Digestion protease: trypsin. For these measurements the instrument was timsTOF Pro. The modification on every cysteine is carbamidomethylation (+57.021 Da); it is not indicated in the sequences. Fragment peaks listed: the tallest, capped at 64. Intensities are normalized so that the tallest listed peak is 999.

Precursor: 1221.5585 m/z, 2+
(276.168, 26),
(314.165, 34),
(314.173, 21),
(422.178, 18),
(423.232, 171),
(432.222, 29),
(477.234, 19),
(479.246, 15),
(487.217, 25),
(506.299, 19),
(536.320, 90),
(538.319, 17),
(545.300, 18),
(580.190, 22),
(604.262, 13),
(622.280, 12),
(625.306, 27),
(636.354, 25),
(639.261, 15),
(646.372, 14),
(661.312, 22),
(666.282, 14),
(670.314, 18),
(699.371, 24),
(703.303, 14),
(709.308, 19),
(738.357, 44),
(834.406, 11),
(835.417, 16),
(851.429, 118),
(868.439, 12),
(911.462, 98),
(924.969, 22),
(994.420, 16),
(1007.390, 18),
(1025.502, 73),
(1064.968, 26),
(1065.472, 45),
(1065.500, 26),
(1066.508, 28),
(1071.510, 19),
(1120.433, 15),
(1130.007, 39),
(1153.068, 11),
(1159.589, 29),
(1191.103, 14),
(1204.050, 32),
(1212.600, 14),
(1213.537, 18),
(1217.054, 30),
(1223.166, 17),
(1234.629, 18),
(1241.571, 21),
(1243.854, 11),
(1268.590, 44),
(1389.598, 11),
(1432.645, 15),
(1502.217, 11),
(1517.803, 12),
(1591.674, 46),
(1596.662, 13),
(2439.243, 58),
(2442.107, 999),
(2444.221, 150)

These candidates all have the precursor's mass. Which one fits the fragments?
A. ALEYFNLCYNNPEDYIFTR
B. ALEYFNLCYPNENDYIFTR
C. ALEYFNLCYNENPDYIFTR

C, ALEYFNLCYNENPDYIFTR.

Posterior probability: 0.99
Peak labels:
m/z 276.17: y2
m/z 423.23: y3
m/z 536.32: y4
m/z 699.37: y5
m/z 911.46: y7
m/z 1025.50: y8
m/z 1268.59: y10
m/z 1591.67: y12
m/z 1064.97: y16++
m/z 314.17: b3
m/z 477.23: b4
m/z 738.36: b6
m/z 851.43: b7
m/z 834.41: b7-NH3
m/z 994.42: b8-NH3
m/z 2442.11: precursor
m/z 1065.47: y16++ isotope